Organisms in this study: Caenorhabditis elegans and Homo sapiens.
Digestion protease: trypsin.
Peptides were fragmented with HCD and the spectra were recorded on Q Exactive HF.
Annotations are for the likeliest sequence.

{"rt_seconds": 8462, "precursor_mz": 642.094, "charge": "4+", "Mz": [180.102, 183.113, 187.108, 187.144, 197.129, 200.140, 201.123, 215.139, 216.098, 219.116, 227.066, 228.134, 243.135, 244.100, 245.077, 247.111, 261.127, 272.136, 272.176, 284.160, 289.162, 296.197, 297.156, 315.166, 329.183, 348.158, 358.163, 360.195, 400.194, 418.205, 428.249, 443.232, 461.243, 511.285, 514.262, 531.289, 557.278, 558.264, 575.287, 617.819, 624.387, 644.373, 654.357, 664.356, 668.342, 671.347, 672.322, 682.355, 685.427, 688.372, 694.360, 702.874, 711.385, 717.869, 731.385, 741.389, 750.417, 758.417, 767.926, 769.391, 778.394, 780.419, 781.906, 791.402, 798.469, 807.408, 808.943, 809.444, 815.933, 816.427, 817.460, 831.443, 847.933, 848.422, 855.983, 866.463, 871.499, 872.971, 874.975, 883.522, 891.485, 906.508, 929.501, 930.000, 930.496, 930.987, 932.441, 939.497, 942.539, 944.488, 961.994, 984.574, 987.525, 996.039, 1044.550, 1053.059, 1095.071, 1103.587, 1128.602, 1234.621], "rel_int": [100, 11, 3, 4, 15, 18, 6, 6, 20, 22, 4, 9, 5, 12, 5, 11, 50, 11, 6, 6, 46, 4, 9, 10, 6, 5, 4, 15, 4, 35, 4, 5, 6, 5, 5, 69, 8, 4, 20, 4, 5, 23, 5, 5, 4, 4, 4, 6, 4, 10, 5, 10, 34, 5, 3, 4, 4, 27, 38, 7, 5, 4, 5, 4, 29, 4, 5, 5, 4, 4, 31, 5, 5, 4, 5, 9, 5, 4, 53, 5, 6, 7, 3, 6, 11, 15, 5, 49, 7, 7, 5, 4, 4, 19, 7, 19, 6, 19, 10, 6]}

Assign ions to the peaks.
183.113 -> int VT-18, 197.129 -> b2-64, 200.140 -> int NI-28, 201.123 -> int VT, 215.139 -> int IE-28, 216.098 -> int TN, 219.116 -> int M(+15.99)V-28, 227.066 -> int ED-18, 228.134 -> int NI, 243.135 -> int IE, 245.077 -> int ED, 247.111 -> int M(+15.99)V, 261.127 -> b2, 272.136 -> y2-17, 289.162 -> y2, 296.197 -> b3-64, 297.156 -> int VTN-18, 315.166 -> int VTN, 329.183 -> int TNI, 348.158 -> int M(+15.99)VT, 358.163 -> int IED, 360.195 -> b3, 400.194 -> y3-18, 418.205 -> y3, 428.249 -> int VTNI, 443.232 -> b4-18, 461.243 -> b4, 511.285 -> b5-64, 514.262 -> y4-17, 531.289 -> y4, 557.278 -> b5-18, 558.264 -> b5-17, 575.287 -> b5, 644.373 -> y5, 664.356 -> y17(3+), 671.347 -> b6-17, 688.372 -> b6, 702.874 -> y12-17(2+), 711.385 -> y12(2+), 741.389 -> y6-17, 758.417 -> y6, 767.926 -> y13(2+), 808.943 -> y14-17(2+), 809.444 -> y14-17(2+) iso1, 817.460 -> y14(2+), 847.933 -> b15(2+), 866.463 -> y15-17(2+), 871.499 -> y7, 874.975 -> y15(2+), 930.496 -> y16-18(2+), 930.987 -> y16-17(2+), 932.441 -> b8, 939.497 -> y16(2+), 942.539 -> y8, 987.525 -> y17-17(2+), 996.039 -> y17(2+), 1044.550 -> y18-17(2+), 1053.059 -> y18(2+), 1095.071 -> y19-17(2+), 1103.587 -> y19(2+), 1128.602 -> y10

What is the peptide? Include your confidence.
IM(+15.99)VTNIEDVIHRGEALNILENR (prob. 0.99)

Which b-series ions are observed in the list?
b2, b3, b4, b5, b6, b8 and b15.

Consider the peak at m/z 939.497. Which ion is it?
m/z 939.497 = y16(2+); the last 16 residues (EDVIHRGEALNILENR), charge 2+.

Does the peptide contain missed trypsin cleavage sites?
The peptide has 1, after R12.

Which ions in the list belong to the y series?
y2, y3, y4, y5, y6, y7, y8, y10, y12, y13, y14, y15, y16, y17, y18 and y19.